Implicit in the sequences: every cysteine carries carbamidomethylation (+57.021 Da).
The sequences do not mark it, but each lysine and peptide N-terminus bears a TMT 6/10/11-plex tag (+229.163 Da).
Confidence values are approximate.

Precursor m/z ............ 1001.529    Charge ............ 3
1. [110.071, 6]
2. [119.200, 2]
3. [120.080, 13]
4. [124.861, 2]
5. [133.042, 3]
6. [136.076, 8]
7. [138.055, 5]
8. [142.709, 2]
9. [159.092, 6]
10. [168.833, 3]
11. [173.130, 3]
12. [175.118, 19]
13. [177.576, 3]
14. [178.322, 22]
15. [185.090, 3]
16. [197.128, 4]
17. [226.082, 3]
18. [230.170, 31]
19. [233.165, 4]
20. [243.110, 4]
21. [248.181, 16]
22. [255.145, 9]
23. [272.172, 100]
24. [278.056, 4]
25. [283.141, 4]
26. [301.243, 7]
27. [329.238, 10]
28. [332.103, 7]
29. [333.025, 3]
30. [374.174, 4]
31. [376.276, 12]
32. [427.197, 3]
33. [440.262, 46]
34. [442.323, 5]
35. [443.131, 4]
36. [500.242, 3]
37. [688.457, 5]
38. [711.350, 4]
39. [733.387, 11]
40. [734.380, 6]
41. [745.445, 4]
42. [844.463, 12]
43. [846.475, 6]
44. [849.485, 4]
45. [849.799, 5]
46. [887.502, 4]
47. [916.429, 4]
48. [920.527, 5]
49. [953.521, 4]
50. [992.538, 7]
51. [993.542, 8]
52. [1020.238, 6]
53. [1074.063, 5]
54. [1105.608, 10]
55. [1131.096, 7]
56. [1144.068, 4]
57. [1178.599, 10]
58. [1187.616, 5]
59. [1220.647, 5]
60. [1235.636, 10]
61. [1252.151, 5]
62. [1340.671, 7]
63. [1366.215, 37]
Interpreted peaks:
- y1, 175.118
- y2, 272.172
- b1, 329.238
- b2, 442.323
- b6, 844.463
- b9, 1235.636
- b13^2, 992.538
- b14^2, 1074.063
- b15^2, 1131.096
- b16^2, 1187.616
- b17^2, 1252.151
- b19^2, 1366.215
- y2-NH3, 255.145
- a1, 301.243
- Imm-Y, 136.076
- tag ion, 230.170
Peptide matches: {"VLGTEDLYDYIDKYNIELDPR": "confident, 99%"}
Modifications: only the fixed ones; Share of listed intensity explained: 47%; Bond coverage: 11 of 20; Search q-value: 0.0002; Protein match: Casein kinase II subunit alpha (CSNK2A1, P68400); Observed mass: 3001.565 Da; Order not shown by the fragments: G3-D6, L7-D9, Y10-K13, L18-D19

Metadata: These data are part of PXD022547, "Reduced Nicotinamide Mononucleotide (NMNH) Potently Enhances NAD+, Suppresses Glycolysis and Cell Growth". Source organism: Homo sapiens. Recorded for this sample: material: cultured cells. The proteins were cleaved with trypsin. Note that the data were acquired on Orbitrap Fusion Lumos with HCD fragmentation.